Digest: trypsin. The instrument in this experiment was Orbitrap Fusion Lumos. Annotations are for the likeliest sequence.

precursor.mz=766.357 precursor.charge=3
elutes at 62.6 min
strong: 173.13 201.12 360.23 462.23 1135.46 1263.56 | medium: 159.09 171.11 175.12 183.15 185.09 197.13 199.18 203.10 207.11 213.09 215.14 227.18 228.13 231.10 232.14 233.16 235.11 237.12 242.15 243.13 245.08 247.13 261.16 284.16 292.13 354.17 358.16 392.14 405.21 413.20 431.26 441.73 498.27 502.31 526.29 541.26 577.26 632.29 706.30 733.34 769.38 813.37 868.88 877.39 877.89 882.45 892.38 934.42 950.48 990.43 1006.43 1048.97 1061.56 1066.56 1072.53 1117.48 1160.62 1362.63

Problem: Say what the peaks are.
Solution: 159.09 = imm. W, 173.13 = a2, 175.12 = y1, 197.13 = int(LT-H2O), 201.12 = b2, 203.10 = int(TE-CO), 213.09 = int(TE-H2O), 215.14 = int(LT), 231.10 = int(TE), 232.14 = y2, 243.13 = int(EL), 245.08 = int(ED), 284.16 = b3-H2O, 358.16 = int(LED), 392.14 = int(EDF), 413.20 = b4-H2O, 462.23 = y4, 526.29 = b5-H2O, 577.26 = y5, 632.29 = y10++, 706.30 = y6, 868.88 = y14-NH3++, 877.39 = y14++, 892.38 = y7, 1006.43 = y8, 1048.97 = y17++, 1135.46 = y9, 1263.56 = y10, 1362.63 = y11

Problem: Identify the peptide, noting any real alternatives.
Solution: SLTELEDFVKENWEDTEGR [99%]

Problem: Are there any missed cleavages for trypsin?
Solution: Count: 1. Location: after K10.

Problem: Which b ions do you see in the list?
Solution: b2.

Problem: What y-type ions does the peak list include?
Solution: y1, y2, y4, y5, y6, y7, y8, y9, y10, y11, y14 and y17.